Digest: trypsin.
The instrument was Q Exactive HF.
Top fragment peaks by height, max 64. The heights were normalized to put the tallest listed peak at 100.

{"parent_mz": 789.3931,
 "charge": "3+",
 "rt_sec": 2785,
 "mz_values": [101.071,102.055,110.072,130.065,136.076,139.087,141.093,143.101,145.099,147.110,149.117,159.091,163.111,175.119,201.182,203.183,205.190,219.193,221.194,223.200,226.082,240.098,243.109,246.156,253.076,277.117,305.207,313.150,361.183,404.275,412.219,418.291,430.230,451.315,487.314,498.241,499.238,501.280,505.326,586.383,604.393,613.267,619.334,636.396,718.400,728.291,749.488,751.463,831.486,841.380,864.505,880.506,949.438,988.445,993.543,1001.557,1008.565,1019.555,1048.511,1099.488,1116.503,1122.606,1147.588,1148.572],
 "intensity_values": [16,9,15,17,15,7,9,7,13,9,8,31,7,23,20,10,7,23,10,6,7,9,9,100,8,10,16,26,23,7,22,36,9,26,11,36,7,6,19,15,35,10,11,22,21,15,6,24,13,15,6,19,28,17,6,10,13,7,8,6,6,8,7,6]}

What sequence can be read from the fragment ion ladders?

The neutral mass of the precursor (m/z 789.3931, 3+) is 2365.157 Da.

The y ions, taken from the C-terminus, build up from water plus a proton (19.018):
y1 175.119: +156.101 = R
y2 246.156: +71.037 = A
y3 361.183: +115.027 = a gap consistent with D
y4 498.241: +137.058 = H
y5 613.267: +115.026 = D
y6 728.291: +115.024 = D
y7 841.380: +113.089 = L/I
y8 988.445: +147.065 = F
y9 1116.503: +128.058 = Q
Between the last y ion and the whole peptide (MH+): 1249.66 = a gap of unknown composition

b series, N-terminal end first, starting from the mass of a proton (1.007):
b1 418.291: +417.284 = L/I with the terminal +304.21
b2 505.326: +87.035 = S
b3 604.393: +99.067 = V
b4 751.463: +147.070 = F
b5 880.506: +129.043 = E
b6 1008.565: +128.059 = Q
b7 1122.606: +114.041 = N

Between the cleavages of b 1122.606 and y 1116.503, by the precursor mass: 128.06 = Q

From these steps alone: [iTRAQ8plex]-LSVFEQNQQFLDDH<115.027>AR. Read L as L or I.

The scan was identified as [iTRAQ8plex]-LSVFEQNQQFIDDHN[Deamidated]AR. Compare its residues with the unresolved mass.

115.027: N[Deamidated], 115.027 by calculation
Peptide mass: 2365.161 Da (calculated).

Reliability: almost certain, 99%
Fragment assignments: 175.119 y1 +R, 246.156 y2 +A, 361.183 y3 +N[Deamidated], 498.241 y4 +H, 613.267 y5 +D, 728.291 y6 +D, 841.380 y7 +I, 988.445 y8 +F, 1116.503 y9 +Q, 418.291 b1 +[iTRAQ8plex]-L, 505.326 b2 +S, 604.393 b3 +V, 751.463 b4 +F, 880.506 b5 +E, 1008.565 b6 +Q, 1122.606 b7 +N, 487.314 b2-H2O, 586.383 b3-H2O, 243.109 int QN, 277.117 int FE, 101.071 immonium Q, 102.055 immonium E, 110.072 immonium H